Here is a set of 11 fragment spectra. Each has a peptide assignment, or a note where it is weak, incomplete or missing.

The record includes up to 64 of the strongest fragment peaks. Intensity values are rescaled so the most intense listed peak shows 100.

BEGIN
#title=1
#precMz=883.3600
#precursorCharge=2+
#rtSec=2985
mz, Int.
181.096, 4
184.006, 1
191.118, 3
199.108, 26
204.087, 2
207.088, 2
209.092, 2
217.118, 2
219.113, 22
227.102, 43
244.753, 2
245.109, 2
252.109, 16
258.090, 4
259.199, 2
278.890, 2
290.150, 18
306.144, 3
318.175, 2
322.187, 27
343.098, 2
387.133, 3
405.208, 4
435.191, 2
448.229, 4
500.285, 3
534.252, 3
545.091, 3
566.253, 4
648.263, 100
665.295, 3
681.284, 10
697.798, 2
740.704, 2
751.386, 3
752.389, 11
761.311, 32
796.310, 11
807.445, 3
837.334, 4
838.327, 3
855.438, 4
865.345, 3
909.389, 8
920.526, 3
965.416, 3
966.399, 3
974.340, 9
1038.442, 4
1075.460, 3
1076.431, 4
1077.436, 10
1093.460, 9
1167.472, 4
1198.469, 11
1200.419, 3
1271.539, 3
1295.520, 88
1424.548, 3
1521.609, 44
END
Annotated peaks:
322.187 y_2+
566.253 y_4+
681.284 y_5+
796.310 y_6+
909.389 y_7+
1038.442 y_8+
1198.469 y_9+
1295.520 y_10+
648.263 y_10++
1424.548 y_11+
1521.609 y_12+
761.311 y_12++
245.109 b_2+
227.102 b_2-H2O+
217.118 a_2+
181.096 internal TP-H2O
199.108 internal TP
258.090 internal PC(cam)
387.133 internal EPC(cam)
Top candidate: (ac)-TTPEPC(cam)ELDDEDFR
Confidence: confident
Not ruled out: none found
Mods: acetylation on the N-terminus and carbamidomethylation on C6
Molecular formula: C73H108N18O31S
Observed mass: 1764.705 Da
Order taken from the database: T1-T2, E11-D12, F13-R14

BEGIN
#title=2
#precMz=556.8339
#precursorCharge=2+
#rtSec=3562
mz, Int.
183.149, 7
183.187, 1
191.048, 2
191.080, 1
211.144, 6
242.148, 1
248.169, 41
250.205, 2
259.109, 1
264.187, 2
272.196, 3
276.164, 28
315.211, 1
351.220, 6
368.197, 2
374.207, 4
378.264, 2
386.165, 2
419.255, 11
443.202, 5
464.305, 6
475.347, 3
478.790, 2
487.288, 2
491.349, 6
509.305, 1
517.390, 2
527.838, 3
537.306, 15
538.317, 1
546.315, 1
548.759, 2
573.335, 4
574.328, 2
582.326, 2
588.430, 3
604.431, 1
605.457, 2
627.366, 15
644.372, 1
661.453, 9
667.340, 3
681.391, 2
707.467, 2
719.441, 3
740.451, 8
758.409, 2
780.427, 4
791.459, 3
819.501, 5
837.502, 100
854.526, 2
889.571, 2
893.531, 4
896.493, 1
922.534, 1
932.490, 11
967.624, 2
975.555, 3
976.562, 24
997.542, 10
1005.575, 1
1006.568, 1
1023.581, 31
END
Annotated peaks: -
Top candidate: not identified
Observed mass: 1111.653 Da

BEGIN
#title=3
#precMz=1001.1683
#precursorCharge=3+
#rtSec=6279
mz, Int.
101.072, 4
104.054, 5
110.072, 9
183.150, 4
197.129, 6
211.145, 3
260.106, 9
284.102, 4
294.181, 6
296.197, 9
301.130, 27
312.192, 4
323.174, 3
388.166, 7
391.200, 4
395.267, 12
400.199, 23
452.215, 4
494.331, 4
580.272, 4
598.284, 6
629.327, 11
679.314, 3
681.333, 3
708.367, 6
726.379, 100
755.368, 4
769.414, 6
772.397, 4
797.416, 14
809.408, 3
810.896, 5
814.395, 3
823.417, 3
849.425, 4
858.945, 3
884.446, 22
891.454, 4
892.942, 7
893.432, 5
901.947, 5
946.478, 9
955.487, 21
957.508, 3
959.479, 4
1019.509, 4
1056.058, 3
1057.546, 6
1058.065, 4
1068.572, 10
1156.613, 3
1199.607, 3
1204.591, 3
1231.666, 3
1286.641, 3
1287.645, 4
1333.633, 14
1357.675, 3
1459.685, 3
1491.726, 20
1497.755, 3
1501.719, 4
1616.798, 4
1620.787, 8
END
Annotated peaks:
629.327 y_5+
726.379 y_6+
797.416 y_7+
884.446 y_8+
955.487 y_9+
1068.572 y_10+
1199.607 y_11+
1286.641 y_12+
1357.675 y_13+
260.106 b_2+
388.166 b_3+
891.454 b_8+
1019.509 b_9+
1204.591 b_11+
1333.633 b_12+
901.947 b_17++
708.367 y_6-H2O+
814.395 b_15-NH3++
849.425 b_16-H2O++
892.942 b_17-H2O++
893.432 b_17-NH3++
183.150 internal PL-CO
211.145 internal PL
294.181 internal PLT-H2O
312.192 internal PLT
323.174 internal PPQ
452.215 internal PPQE
580.272 internal PPQEQ
101.072 imm. Q
104.054 imm. M
110.072 imm. H
1287.645 y_12+ isotope
Top candidate: MQQPAVHVQGQEPLTASMLASAPPQEQK
Confidence: confident
Not ruled out: none found
Mods: none
Molecular formula: C128H209N37O42S2
Observed mass: 3000.483 Da
Order taken from the database: M1-Q2, P4-V8, G10-Q11, P13-T15, P24-K28

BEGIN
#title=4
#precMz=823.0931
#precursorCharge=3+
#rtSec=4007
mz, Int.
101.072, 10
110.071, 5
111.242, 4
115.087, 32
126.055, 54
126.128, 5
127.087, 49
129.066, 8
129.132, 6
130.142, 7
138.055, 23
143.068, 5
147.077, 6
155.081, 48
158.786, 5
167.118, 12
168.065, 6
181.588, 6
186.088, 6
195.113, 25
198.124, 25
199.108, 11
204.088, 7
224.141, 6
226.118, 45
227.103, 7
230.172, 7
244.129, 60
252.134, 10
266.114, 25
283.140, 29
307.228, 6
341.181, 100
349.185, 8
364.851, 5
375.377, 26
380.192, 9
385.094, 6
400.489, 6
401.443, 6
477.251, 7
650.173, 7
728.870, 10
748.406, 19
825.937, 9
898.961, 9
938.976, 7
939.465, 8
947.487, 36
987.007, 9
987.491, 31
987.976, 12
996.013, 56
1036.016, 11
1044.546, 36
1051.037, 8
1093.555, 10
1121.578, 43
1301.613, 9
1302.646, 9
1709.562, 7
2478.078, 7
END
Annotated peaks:
147.077 y_1+
244.129 y_2+
341.181 y_3+
898.961 y_17++
947.487 y_18++
996.013 y_19++
1044.546 y_20++
1121.578 y_22++
226.118 b_2+
283.140 b_3+
380.192 b_4+
129.066 y_1-H2O+
227.103 y_2-NH3+
938.976 y_18-NH3++
266.114 b_3-NH3+
198.124 a_2+
127.087 internal GP-CO
155.081 internal GP
167.118 internal PP-CO
186.088 internal QG
195.113 internal PP
252.134 internal GPP
349.185 internal GPPP
101.072 imm. Q
Top candidate: PQGPPPPPQGGRPPRPAQGQQ(deam)PPQ
Confidence: unlikely
Not ruled out: PQGPPPPPQGGRPPRPAQ(deam)GQQPPQ [unlikely]; PQGPPPPPQGGRPPRPAQGQ(deam)QPPQ [unlikely]; PQGPPPPPQ(deam)GGRPPRPAQGQQPPQ [unlikely]
Same sequence; the site is what is uncertain.
Observed mass: 2466.257 Da

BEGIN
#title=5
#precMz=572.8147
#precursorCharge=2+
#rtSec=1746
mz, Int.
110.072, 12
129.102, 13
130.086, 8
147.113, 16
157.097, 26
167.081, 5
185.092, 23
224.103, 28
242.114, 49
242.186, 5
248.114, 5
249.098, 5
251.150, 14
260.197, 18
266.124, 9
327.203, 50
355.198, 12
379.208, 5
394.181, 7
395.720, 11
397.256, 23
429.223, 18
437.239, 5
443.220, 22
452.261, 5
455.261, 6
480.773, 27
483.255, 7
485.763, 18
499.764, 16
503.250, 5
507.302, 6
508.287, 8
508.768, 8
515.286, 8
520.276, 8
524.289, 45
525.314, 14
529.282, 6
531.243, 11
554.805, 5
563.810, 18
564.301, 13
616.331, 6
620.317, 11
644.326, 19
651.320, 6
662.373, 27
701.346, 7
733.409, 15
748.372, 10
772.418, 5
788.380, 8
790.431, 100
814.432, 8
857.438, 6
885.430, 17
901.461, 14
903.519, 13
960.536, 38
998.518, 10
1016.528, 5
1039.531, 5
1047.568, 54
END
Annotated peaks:
147.113 y_1+
260.197 y_2+
397.256 y_3+
525.314 y_4+
662.373 y_5+
733.409 y_6+
790.431 y_7+
395.720 y_7++
903.519 y_8+
452.261 y_8++
960.536 y_9+
480.773 y_9++
1047.568 y_10+
524.289 y_10++
185.092 b_2+
242.114 b_3+
355.198 b_4+
483.255 b_6+
620.317 b_7+
748.372 b_8+
885.430 b_9+
443.220 b_9++
998.518 b_10+
499.764 b_10++
129.102 y_1-H2O+
130.086 y_1-NH3+
242.186 y_2-H2O+
507.302 y_4-H2O+
508.287 y_4-NH3+
515.286 y_10-H2O++
167.081 b_2-H2O+
224.103 b_3-H2O+
157.097 a_2+
327.203 a_4+
455.261 a_6+
857.438 a_9+
563.810 parent-H2O++
564.301 parent-NH3++
251.150 internal HL
266.124 internal HQ
379.208 internal QHL
394.181 internal GAHQ
110.072 imm. H
Top candidate: PSGIGAHQHLK
Confidence: confident
Not ruled out: none found
Mods: none
Molecular formula: C50H81N17O14
Observed mass: 1143.615 Da
Order taken from the database: none

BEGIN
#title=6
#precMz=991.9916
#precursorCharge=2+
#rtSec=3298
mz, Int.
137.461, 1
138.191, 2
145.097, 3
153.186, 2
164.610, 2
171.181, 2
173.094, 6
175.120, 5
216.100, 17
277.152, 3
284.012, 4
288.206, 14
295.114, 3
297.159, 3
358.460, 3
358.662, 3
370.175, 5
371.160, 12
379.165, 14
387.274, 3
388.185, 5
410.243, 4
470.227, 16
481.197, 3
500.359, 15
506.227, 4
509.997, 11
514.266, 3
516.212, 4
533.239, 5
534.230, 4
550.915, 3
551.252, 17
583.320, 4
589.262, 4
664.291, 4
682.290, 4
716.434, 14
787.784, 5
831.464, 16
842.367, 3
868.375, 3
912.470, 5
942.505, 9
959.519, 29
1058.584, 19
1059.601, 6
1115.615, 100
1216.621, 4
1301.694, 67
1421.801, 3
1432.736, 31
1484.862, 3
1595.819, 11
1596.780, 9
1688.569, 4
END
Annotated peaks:
175.120 y_1+
288.206 y_2+
387.274 y_3+
500.359 y_4+
716.434 y_6+
831.464 y_7+
959.519 y_8+
1058.584 y_9+
1115.615 y_10+
1301.694 y_11+
1432.736 y_12+
173.094 b_2+
388.185 b_4+
551.252 b_5+
682.290 b_6+
868.375 b_7+
942.505 y_8-NH3+
370.175 b_4-H2O+
371.160 b_4-NH3+
533.239 b_5-H2O+
145.097 a_2+
216.100 internal SQ
295.114 internal YM
379.165 internal SQY
481.197 internal YMW
Top candidate: ATSQYMWGVQDTDLVLR
Confidence: confident
Not ruled out: none found
Mods: none
Molecular formula: C87H135N23O28S
Observed mass: 1981.969 Da
Order taken from the database: A1-T2, S3-Q4, T12-D13

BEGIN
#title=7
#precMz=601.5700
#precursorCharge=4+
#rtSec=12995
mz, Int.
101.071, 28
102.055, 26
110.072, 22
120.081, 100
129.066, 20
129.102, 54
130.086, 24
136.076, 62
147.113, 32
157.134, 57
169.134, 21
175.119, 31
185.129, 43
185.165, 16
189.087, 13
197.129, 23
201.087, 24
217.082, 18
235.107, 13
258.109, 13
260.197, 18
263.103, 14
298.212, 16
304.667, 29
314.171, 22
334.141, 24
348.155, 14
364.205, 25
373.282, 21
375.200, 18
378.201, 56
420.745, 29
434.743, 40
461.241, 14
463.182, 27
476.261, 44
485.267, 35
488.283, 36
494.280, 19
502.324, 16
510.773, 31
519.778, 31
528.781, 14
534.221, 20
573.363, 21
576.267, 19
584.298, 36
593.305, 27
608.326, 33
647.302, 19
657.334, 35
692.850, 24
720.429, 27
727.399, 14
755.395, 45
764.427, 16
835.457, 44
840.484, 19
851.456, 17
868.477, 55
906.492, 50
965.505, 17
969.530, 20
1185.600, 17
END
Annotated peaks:
147.113 y_1+
260.197 y_2+
373.282 y_3+
502.324 y_4+
573.363 y_5+
720.429 y_6+
835.457 y_7+
906.492 y_8+
494.280 b_4+
608.326 b_5+
304.667 b_5++
755.395 b_6+
378.201 b_6++
868.477 b_7+
434.743 b_7++
969.530 b_8+
485.267 b_8++
528.781 b_9++
1185.600 b_10+
593.305 b_10++
657.334 b_11++
692.850 b_12++
129.102 y_1-H2O+
130.086 y_1-NH3+
851.456 b_7-NH3+
476.261 b_8-H2O++
519.778 b_9-H2O++
584.298 b_10-H2O++
727.399 a_6+
840.484 a_7+
157.134 internal AL-CO
185.129 internal AL
189.087 internal TS
201.087 internal AE
217.082 internal SE
235.107 internal DF-CO
258.109 internal EQ
263.103 internal DF
314.171 internal AEL
334.141 internal ADF
348.155 internal FAE
375.200 internal LNF
461.241 internal FAEL
463.182 internal DFAE
488.283 internal LNFL
101.071 imm. Q
102.055 imm. E
110.072 imm. H
120.081 imm. F
Top candidate: SRHLNFLTSEQALADFAELIK
Confidence: confident
Not ruled out: none found
Mods: none
Molecular formula: C108H171N29O33
Observed mass: 2402.251 Da
Order taken from the database: S1-L4

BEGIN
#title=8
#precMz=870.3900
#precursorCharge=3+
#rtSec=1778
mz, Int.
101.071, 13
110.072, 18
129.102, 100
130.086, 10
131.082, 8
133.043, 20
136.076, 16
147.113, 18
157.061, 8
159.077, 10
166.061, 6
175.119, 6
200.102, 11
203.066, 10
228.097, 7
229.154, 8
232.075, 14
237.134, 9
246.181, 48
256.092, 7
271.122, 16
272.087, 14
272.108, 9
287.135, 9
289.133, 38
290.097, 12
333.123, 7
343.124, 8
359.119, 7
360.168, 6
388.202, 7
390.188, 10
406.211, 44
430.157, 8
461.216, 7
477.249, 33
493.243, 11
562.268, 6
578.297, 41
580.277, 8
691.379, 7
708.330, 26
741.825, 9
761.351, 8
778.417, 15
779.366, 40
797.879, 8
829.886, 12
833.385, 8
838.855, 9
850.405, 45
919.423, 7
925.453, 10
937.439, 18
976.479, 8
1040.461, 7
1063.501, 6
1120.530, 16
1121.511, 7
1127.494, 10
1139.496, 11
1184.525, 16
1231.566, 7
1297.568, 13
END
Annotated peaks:
246.181 y_2+
406.211 y_3+
477.249 y_4+
578.297 y_5+
691.379 y_6+
778.417 y_7+
925.453 y_8+
1040.461 y_9+
1127.494 y_10+
1184.525 y_11+
493.243 b_5+
580.277 b_6+
708.330 b_7+
779.366 b_8+
390.188 b_8++
850.405 b_9+
937.439 b_10+
1139.496 b_12+
1297.568 b_14+
741.825 b_16++
229.154 y_2-NH3+
388.202 y_3-H2O+
976.479 y_9-CH4SO+
1063.501 y_10-CH4SO+
1120.530 y_11-CH4SO+
562.268 b_6-H2O+
761.351 b_8-H2O+
833.385 b_9-NH3+
919.423 b_10-H2O+
131.082 internal AS-CO
159.077 internal AS
200.102 internal QA
203.066 internal SD
232.075 internal AC(cam)
272.087 internal SSD-H2O
287.135 internal SQA
289.133 internal C(cam)K
290.097 internal SSD
333.123 internal TAC(cam)
360.168 internal AC(cam)K
461.216 internal TAC(cam)K
101.071 imm. Q
133.043 imm. C(cam)
136.076 imm. Y
Top candidate: KGGSYSQAASSDSAQGSDM(ox)SLTAC(cam)KV
Confidence: confident
Not ruled out: none found
Mods: oxidation on M19 and carbamidomethylation on C24
Molecular formula: C103H169N31O44S2
Observed mass: 2608.148 Da
Order taken from the database: K1-Y5, S11-D12, S13-A14, K25-V26

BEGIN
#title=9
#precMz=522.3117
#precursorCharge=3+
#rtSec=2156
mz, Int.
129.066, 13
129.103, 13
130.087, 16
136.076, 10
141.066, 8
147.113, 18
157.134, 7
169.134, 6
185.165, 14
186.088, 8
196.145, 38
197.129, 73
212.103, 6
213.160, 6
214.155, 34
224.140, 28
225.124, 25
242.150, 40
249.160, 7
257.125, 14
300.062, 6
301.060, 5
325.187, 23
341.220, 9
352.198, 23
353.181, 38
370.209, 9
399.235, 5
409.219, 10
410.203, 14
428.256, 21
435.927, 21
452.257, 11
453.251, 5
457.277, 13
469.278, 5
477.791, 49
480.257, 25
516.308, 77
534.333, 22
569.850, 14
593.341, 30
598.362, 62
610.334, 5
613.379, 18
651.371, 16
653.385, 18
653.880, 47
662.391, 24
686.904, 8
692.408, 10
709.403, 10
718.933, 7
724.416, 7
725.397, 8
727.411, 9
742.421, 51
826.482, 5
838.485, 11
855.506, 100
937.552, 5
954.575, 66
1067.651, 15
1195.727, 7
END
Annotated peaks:
147.113 y_1+
457.277 y_4+
613.379 y_5+
742.421 y_6+
855.506 y_7+
428.256 y_7++
954.575 y_8+
477.791 y_8++
1067.651 y_9+
534.333 y_9++
569.850 y_10++
1195.727 y_11+
598.362 y_11++
662.391 y_12++
718.933 y_13++
242.150 b_2+
370.209 b_3+
129.103 y_1-H2O+
130.087 y_1-NH3+
724.416 y_6-H2O+
725.397 y_6-NH3+
838.485 y_7-NH3+
937.552 y_8-NH3+
469.278 y_8-NH3++
653.385 y_12-H2O++
653.880 y_12-NH3++
224.140 b_2-H2O+
225.124 b_2-NH3+
352.198 b_3-H2O+
353.181 b_3-NH3+
409.219 b_4-H2O+
410.203 b_4-NH3+
480.257 b_5-H2O+
593.341 b_6-H2O+
692.408 b_7-H2O+
651.371 b_12-H2O++
214.155 a_2+
516.308 parent-H2O+++
129.066 internal GA
185.165 internal IV-CO
186.088 internal QG
212.103 internal PN
213.160 internal IV
257.125 internal QGA
341.220 internal GAIV
399.235 internal IER
Top candidate: QLQGAIVIERPNVK
Confidence: confident
Not ruled out: none found
Mods: none
Molecular formula: C69H121N21O20
Observed mass: 1563.913 Da
Order taken from the database: P11-V13

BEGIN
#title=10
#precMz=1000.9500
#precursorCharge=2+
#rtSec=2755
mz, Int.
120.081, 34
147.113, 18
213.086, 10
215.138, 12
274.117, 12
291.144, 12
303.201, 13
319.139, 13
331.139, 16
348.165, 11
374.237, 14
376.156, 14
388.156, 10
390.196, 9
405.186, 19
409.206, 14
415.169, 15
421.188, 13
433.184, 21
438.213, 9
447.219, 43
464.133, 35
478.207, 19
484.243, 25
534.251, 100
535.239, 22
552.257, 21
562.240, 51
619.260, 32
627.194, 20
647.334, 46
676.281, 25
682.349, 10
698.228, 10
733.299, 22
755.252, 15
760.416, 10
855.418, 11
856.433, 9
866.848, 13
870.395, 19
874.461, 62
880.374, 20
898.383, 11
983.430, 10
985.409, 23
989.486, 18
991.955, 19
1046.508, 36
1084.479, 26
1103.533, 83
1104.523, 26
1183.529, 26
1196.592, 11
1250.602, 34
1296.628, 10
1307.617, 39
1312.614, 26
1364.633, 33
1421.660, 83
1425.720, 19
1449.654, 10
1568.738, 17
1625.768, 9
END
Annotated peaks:
147.113 y_1+
390.196 y_3+
447.219 y_4+
534.251 y_5+
647.334 y_6+
760.416 y_7+
874.461 y_9+
989.486 y_10+
1046.508 y_11+
1103.533 y_12+
1250.602 y_13+
1307.617 y_14+
1364.633 y_15+
1421.660 y_16+
1568.738 y_17+
1625.768 y_18+
870.395 y_20++
319.139 b_4+
376.156 b_5+
433.184 b_6+
898.383 b_11+
415.169 b_6-H2O+
562.240 b_7-H2O+
619.260 b_8-H2O+
676.281 b_9-H2O+
733.299 b_10-H2O+
880.374 b_11-H2O+
1449.654 b_18-H2O+
291.144 a_4+
348.165 a_5+
405.186 a_6+
991.955 parent-H2O++
120.081 imm. F
Top candidate: GGFGGGFGGGFGGDGGLLSGNEK
Confidence: probable
Not ruled out: none found
Mods: none
Molecular formula: C87H125N25O30
Observed mass: 1999.885 Da
Order taken from the database: G1-F3, N21-E22

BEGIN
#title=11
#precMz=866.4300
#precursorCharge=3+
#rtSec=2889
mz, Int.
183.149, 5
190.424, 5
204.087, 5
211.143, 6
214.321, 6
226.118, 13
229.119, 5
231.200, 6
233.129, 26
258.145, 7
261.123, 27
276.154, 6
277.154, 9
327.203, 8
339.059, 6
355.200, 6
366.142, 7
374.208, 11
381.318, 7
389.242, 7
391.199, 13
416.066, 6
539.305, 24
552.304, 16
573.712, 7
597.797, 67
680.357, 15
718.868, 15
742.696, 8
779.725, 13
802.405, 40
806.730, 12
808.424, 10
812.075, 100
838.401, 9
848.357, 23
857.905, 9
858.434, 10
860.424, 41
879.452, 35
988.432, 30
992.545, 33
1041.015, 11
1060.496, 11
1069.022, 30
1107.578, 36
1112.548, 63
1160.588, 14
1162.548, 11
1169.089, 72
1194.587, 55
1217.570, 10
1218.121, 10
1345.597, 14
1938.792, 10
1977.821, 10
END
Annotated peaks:
276.154 y_2+
389.242 y_3+
552.304 y_4+
680.357 y_5+
808.424 y_6+
879.452 y_7+
992.545 y_8+
1107.578 y_9+
718.868 y_12++
1069.022 y_19++
1112.548 y_20++
1169.089 y_21++
779.725 y_21+++
812.075 y_22+++
261.123 b_2+
374.208 b_3+
258.145 y_2-H2O+
1060.496 y_19-NH3++
1160.588 y_21-NH3++
1345.597 b_13-NH3+
1217.570 b_22-NH3++
233.129 a_2+
860.424 parent-H2O+++
183.149 internal PL-CO
211.143 internal PL
229.119 internal DL
277.154 internal YL
355.200 internal PLSG
Top candidate: YPLSGAAKEEDSNKDLAQQYLEK
Confidence: confident
Not ruled out: none found
Mods: none
Molecular formula: C113H177N29O41
Observed mass: 2596.268 Da
Order taken from the database: G5-D11, S12-K14, E22-K23

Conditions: The sample was taken from Homo sapiens. Tandem mass spectra were obtained by HCD.